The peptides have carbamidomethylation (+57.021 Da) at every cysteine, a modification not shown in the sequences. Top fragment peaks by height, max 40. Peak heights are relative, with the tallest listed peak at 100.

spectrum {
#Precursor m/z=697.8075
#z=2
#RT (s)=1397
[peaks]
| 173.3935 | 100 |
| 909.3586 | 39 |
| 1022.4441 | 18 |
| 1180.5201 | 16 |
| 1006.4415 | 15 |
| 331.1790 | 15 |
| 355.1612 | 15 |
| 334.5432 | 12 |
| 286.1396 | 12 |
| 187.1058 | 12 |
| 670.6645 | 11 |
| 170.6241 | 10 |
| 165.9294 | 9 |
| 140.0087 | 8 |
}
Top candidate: DVASISDDDQW(ox)K (35%)
Observed mass: 1393.600 Da
What each peak is: 187.1058 a2, 286.1396 b3, 331.1790 y2-H2O, 355.1612 b4-H2O, 909.3586 y7, 1022.4441 y8, 1180.5201 y10

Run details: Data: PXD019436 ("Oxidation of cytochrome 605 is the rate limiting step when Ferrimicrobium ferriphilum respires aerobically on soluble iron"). organism=Ferrimicrobium acidiphilum DSM 19497. Recorded for this sample: run type: fraction series; strain: DSM 19497; material: cells; fraction: basic reverse phase fraction 12. Proteins were digested with trypsin. Precursors were fragmented using HCD; instrument: Orbitrap Fusion.